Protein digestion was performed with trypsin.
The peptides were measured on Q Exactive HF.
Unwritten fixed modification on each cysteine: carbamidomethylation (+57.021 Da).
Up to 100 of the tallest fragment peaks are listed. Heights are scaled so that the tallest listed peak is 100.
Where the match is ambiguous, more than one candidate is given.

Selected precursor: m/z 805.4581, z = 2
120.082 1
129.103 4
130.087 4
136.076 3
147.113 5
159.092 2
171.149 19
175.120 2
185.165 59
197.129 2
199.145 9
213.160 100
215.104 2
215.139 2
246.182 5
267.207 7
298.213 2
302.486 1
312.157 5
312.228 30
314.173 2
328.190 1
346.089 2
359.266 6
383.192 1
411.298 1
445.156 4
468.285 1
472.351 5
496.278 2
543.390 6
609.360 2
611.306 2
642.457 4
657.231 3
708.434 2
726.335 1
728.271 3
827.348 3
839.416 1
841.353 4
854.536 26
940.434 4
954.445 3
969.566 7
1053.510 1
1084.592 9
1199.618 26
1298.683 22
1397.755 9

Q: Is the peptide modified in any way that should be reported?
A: No, none.

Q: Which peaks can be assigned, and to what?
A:
mz,ion
129.10,y1-H2O+
130.09,y1-NH3+
147.11,y1+
171.15,VV-CO internal
185.17,a2+
199.15,VV internal
213.16,b2+
215.10,VD internal
246.18,y2+
298.21,ALL internal
312.16,PDV internal
312.23,b3+
314.17,VVD internal
346.09,DDD internal
359.27,y3+
383.19,PDVA internal
411.30,b4+
445.16,VDDD internal
472.35,y4+
496.28,PDVAL internal
543.39,y5+
609.36,PDVALL internal
642.46,y6+
854.54,y8+
969.57,y9+
1084.59,y10+
1199.62,y11+
1298.68,y12+
1397.76,y13+

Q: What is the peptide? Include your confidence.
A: VLVVDDDPDVALLVK (confidence 0.99)